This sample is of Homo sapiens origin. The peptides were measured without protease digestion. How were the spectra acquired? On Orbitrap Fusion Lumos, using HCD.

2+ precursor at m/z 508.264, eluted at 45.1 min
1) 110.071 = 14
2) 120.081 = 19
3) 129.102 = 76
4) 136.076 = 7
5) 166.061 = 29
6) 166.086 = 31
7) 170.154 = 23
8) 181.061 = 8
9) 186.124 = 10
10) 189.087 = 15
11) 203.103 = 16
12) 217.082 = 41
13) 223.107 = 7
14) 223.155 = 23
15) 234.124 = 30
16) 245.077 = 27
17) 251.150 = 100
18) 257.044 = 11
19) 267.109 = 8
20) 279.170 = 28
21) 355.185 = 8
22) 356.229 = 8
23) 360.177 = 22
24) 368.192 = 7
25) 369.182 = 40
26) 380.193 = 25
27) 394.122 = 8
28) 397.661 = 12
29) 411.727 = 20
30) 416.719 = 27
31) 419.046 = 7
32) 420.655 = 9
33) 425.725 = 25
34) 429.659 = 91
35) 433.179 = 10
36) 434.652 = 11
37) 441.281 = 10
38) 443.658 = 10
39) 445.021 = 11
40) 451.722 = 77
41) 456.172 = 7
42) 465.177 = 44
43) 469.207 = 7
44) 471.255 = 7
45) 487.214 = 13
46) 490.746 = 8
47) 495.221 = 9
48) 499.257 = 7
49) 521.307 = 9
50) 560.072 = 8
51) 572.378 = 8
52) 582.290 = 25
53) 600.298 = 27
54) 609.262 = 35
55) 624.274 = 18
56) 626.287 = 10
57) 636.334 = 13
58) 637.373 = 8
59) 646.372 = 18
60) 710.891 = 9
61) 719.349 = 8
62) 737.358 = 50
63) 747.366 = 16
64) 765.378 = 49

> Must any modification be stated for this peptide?
None to report.

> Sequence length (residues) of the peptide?
A total of 9 residues.

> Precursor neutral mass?
In daltons, 1014.513, from (m/z − 1.00728) × 2.

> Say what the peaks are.
mz,ion
166.086,y1 +F
279.170,y2 +L
521.307,y5 +GGK
636.334,y6 +D
765.378,y7 +E
451.722,y8++ +H
251.150,b2 +LH
380.193,b3 +E
495.221,b4 +D
609.262,b6 +GG
737.358,b7 +K
369.182,b7++
425.725,b8++ +L
747.366,y7-H2O
719.349,b7-H2O
360.177,b7-H2O++
416.719,b8-H2O++
223.155,a2
499.257,parent-H2O++
186.124,internal-GK
217.082,internal-ED-CO
245.077,internal-ED
267.109,internal-HE
356.229,internal-GGKL
110.071,immonium H
120.081,immonium F

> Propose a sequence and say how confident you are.
- LHEDGGKLF | 99%

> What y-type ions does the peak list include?
y1, y2, y5, y6, y7 and y8.

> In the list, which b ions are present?
b2, b3, b4, b6, b7 and b8.